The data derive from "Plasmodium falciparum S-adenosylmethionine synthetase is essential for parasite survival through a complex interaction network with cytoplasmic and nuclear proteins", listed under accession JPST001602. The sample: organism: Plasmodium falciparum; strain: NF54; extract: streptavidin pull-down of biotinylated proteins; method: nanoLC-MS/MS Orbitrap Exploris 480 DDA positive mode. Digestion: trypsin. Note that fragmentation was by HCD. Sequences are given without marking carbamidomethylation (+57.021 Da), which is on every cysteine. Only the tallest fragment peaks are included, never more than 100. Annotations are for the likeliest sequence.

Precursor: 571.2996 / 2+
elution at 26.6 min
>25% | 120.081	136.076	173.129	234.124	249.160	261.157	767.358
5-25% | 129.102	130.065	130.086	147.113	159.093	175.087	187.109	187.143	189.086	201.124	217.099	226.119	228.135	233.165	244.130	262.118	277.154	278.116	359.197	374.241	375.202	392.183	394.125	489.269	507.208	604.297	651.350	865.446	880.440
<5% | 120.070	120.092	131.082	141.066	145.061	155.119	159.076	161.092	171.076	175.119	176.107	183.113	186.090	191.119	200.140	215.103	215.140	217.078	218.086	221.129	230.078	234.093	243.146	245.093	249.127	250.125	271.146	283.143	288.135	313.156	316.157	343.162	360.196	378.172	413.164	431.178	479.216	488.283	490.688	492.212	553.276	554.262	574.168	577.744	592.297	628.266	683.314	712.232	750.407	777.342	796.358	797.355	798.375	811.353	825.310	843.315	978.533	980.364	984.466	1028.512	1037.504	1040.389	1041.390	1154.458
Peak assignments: y1-H2O at 129.10, y1-NH3 at 130.09, immonium Y at 136.08, y1 at 147.11, y2-H2O at 243.15, y2-NH3 at 244.13, a2 at 249.16, y2 at 261.16, b2 at 277.15, y3 at 374.24, b3 at 392.18, y4 at 488.28, internal DVYN at 492.21, y5 at 651.35, y6 at 750.41, y7 at 865.45, y8 at 978.53
Peptide: YLDVYNINK
How sure: confident, 99%
PTMs: none; Molecular formula: C53H80N12O16; Monoisotopic mass: 1140.5815 Da; Precursor error: +2.7 ppm; Share of listed intensity explained: 30%; Cleavages seen: 8 of 8; Neutral mass: 1140.585 Da
Further peaks fit a co-eluting peptide: NFIYDDINK (2+), giving b2 at 262.12, b3 at 375.20, y4 at 489.27, y5 at 604.30, y6 at 767.36, y7 at 880.44